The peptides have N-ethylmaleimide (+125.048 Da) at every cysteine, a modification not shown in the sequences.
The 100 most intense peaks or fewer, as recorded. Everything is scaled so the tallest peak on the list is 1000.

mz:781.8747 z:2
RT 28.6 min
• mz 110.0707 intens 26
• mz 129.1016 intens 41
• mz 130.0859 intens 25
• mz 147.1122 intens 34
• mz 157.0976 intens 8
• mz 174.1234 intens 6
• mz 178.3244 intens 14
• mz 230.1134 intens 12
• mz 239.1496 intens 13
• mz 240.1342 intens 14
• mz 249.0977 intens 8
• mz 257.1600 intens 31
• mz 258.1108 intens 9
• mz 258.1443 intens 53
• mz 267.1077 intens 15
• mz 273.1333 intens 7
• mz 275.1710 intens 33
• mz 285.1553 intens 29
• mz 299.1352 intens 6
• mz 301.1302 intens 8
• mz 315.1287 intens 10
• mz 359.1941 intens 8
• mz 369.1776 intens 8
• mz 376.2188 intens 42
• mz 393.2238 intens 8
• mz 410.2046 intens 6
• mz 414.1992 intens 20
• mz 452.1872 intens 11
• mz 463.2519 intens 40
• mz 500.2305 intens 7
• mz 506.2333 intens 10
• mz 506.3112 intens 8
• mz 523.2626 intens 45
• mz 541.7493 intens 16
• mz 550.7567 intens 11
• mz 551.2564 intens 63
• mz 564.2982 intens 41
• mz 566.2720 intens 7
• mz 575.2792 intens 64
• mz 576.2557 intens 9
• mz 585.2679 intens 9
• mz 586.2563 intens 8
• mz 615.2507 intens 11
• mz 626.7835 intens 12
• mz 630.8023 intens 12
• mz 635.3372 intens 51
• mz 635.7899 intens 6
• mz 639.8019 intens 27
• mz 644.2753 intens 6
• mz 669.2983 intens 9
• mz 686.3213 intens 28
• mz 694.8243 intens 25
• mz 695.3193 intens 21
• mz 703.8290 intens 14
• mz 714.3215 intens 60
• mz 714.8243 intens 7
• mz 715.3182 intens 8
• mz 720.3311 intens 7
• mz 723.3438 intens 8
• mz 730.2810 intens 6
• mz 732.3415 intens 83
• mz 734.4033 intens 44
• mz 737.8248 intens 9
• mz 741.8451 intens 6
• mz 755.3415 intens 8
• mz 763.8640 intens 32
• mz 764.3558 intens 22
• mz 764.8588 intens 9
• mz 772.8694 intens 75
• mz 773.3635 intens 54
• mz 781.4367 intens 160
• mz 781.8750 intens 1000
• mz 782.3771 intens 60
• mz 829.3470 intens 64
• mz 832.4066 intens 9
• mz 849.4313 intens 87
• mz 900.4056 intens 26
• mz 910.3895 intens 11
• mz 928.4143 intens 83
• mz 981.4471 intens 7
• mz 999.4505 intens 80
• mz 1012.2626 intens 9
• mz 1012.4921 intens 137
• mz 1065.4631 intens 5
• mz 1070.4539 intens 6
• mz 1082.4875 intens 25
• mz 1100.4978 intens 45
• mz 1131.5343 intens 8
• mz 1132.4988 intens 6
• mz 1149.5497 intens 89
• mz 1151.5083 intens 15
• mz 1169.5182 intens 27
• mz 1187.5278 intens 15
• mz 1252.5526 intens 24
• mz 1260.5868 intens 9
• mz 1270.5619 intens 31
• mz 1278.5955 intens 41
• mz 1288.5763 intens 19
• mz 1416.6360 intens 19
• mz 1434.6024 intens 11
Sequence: VGQEHYDVATSTQK
Confidence: 0.99
Modified residues: none; Elemental formula: C66H103N19O25; Calculated mass: 1561.7372 Da; Precursor mass error: -1.5 ppm; Intensity explained: 83%; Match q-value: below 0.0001; Cleavage: one end was not made by the enzyme; Stretches of unproven order: none
Identified fragments: {"147.1122": "y1", "275.1710": "y2", "376.2188": "y3", "463.2519": "y4", "564.2982": "y5", "635.3372": "y6", "734.4033": "y7", "849.4313": "y8", "1012.4921": "y9", "1149.5497": "y10", "575.2792": "y10++", "1278.5955": "y11", "639.8019": "y11++", "703.8290": "y12++", "732.3415": "y13++", "157.0976": "b2", "285.1553": "b3", "414.1992": "b4", "551.2564": "b5", "714.3215": "b6", "829.3470": "b7", "928.4143": "b8", "999.4505": "b9", "500.2305": "b9++", "1100.4978": "b10", "550.7567": "b10++", "1187.5278": "b11", "1288.5763": "b12", "1416.6360": "b13", "130.0859": "y1-NH3", "258.1443": "y2-NH3", "359.1941": "y3-NH3", "832.4066": "y8-NH3", "1131.5343": "y10-H2O", "566.2720": "y10-H2O++", "1260.5868": "y11-H2O", "694.8243": "y12-H2O++", "981.4471": "b9-H2O", "1082.4875": "b10-H2O", "541.7493": "b10-H2O++", "1169.5182": "b11-H2O", "585.2679": "b11-H2O++", "1270.5619": "b12-H2O", "635.7899": "b12-H2O++", "129.1016": "a2", "257.1600": "a3", "523.2626": "a5", "686.3213": "a6", "772.8694": "precursor-H2O++", "781.8750": "precursor++", "230.1134": "internal TQ", "249.0977": "internal EH-H2O", "267.1077": "internal EH", "273.1333": "internal HY-CO", "301.1302": "internal HY", "315.1287": "internal GQE", "452.1872": "internal GQEH", "110.0707": "immonium H", "715.3182": "b6 13C", "782.3771": "precursor++ 13C"}

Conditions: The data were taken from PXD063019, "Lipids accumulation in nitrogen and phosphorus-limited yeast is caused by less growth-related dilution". Species in the dataset: Yarrowia lipolytica and Rhodotorula toruloides. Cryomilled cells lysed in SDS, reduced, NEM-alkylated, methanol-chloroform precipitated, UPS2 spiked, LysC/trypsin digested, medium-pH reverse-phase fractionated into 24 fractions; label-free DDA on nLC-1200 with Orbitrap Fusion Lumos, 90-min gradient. Proteins were subjected to digestion with trypsin. MS2 fragmentation method: HCD.